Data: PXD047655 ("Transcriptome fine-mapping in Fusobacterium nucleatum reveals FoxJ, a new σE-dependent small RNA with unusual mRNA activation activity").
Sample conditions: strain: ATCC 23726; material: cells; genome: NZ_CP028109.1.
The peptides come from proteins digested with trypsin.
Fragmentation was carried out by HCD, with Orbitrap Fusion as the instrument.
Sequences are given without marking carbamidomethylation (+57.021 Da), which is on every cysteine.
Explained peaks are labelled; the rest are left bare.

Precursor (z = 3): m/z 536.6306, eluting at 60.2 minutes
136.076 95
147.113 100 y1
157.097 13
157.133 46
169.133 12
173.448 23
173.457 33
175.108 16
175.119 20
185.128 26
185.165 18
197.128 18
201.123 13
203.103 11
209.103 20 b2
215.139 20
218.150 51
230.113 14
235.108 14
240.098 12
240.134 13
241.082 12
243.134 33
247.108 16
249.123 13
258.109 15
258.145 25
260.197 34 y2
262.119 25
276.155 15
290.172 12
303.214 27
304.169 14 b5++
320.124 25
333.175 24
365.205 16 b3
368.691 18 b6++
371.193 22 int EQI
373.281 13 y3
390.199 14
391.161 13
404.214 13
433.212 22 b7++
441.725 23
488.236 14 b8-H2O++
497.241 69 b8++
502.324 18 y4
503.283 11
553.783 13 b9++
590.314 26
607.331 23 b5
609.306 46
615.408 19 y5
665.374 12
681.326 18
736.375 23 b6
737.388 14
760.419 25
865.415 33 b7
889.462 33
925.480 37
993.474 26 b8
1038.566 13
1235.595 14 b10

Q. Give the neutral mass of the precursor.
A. It comes to 1606.870 Da, via (m/z − 1.00728) × 3.

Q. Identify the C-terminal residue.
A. Lysine (K).

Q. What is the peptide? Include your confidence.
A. AHRIEEEQIEIIK, 99%